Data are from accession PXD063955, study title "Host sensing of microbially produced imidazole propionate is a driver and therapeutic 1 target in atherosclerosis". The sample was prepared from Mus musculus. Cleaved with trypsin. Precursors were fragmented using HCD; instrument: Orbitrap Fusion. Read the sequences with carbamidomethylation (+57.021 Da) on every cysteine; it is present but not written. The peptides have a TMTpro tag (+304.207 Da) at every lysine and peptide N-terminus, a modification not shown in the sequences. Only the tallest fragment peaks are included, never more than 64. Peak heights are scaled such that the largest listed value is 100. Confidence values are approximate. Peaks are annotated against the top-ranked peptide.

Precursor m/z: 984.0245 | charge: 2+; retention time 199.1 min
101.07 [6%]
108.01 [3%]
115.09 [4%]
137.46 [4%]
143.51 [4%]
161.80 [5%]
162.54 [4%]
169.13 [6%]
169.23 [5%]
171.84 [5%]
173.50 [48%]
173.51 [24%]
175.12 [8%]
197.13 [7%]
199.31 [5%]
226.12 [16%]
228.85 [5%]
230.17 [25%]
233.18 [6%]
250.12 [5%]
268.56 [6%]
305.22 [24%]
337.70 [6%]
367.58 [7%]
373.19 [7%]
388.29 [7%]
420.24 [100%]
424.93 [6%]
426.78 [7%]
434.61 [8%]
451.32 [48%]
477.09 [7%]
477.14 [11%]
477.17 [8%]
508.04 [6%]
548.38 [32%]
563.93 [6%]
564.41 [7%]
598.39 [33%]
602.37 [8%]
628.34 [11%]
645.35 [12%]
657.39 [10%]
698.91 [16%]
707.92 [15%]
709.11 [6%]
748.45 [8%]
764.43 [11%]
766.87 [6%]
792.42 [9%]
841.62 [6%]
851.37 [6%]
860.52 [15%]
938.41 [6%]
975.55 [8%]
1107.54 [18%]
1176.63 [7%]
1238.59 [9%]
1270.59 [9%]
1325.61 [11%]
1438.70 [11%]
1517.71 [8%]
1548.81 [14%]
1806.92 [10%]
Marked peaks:
101.07,imm. Q
305.22,tag ion
373.19,int PQF
420.24,b1
451.32,y1
598.39,y2
645.35,b3
764.43,a4
792.42,b4
860.52,y4
975.55,y5
1107.54,b7
1270.59,b8
Interpretation: DPQFAEDYVFK [0.99]
Modified residues: only the fixed ones; Elemental formula: C80[13C]14H137N15[15N]4O26; Theoretical neutral mass: 1966.0333 Da; Precursor mass error: +0.6 ppm; Explained intensity: 38%; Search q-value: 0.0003; Source protein: 5'-3' exoribonuclease 2 (Xrn2, Q9DBR1); Protein positions: 757-767; Species: Mus musculus; Observed mass: 1966.034 Da; Order not fixed by the main ion series: P2-Q3, A5-E6